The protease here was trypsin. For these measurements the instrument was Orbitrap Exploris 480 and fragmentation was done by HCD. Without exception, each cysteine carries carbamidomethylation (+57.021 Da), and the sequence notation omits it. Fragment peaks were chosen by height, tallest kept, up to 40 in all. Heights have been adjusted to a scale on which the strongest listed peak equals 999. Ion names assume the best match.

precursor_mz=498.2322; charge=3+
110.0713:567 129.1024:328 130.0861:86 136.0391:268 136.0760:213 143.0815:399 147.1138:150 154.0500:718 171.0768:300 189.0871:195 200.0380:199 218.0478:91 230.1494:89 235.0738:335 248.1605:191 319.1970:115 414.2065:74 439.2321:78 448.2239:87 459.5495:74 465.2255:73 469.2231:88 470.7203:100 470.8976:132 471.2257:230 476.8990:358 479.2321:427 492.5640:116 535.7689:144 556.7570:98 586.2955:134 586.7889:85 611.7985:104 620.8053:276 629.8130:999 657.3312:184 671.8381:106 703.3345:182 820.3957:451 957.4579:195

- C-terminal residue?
  It is lysine (K).

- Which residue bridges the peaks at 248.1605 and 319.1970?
  The gap is 71.0365, which matches alanine (A), residue mass 71.0371.

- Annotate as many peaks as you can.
  y11(2+) (629.8130), immonium H (110.0713), y7 (820.3957), y8(2+) (479.2321), p-CH4SO(3+) (476.8990), b2 (235.0738), y1-H2O (129.1024), b2-CH4SO (171.0768), y11-H2O(2+) (620.8053), immonium Y (136.0760), internal ST (189.0871), y8 (957.4579), y2 (248.1605), y6 (657.3312), y12(2+) (703.3345), y1 (147.1138), y9(2+) (535.7689), y10(2+) (586.2955), p-NH3(3+) (492.5640), y3 (319.1970), y8-NH3(2+) (470.7203), y2-H2O (230.1494), y12(3+) (469.2231), y1-NH3 (130.0861), y4-NH3 (439.2321)

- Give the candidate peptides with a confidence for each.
  - SM[+15.9949]STIHYNSHATK (prob. 0.99)